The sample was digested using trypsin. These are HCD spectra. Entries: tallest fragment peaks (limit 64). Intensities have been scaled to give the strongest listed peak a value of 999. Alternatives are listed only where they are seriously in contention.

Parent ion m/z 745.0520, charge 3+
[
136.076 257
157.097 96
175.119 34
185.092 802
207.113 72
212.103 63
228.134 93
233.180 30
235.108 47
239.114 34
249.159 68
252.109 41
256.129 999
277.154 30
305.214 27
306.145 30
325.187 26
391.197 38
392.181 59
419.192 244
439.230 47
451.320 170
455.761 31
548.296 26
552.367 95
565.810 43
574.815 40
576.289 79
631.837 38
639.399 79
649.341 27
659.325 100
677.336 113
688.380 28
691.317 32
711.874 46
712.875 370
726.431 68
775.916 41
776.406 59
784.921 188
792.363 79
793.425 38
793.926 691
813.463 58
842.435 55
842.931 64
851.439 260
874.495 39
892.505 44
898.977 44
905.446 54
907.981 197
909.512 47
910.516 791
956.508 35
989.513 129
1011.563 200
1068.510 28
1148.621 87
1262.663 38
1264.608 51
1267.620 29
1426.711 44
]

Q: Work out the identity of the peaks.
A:
b3	256.129
b2	185.092
y6	910.516
y12^2	793.926
y13^2	851.439
Imm-Y	136.076
b4	419.192
y7	1011.563
y14^2	907.981
y12-H2O^2	784.921
y1	451.320
y15^2	989.513
int. PNLNHT	677.336
a2	157.097
y2	552.367
a3	228.134
y8	1148.621
int. PNLNH	576.289
y3	639.399
int. AY-CO	207.113
int. YL-CO	249.159
y4	726.431
y13-NH3^2	842.931
int. PN	212.103
int. YLD	392.181
y5	813.463
y13-H2O^2	842.435
int. PNLN	439.230
int. AY	235.108
y6-H2O	892.505
y14-H2O^2	898.977
y8-H2O^2	565.810
int. NH	252.109
y8^2	574.815
y9^2	631.837
a4	391.197
y9	1262.663
int. HT	239.114
y6^2	455.761
int. YL	277.154
int. AAY	306.145
y10^2	688.380
cleaved tag	305.214
int. PNL	325.187

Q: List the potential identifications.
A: {"(+42.01)-AAAYLDPNLNHTPSSSTK(+304.21)": 0.99}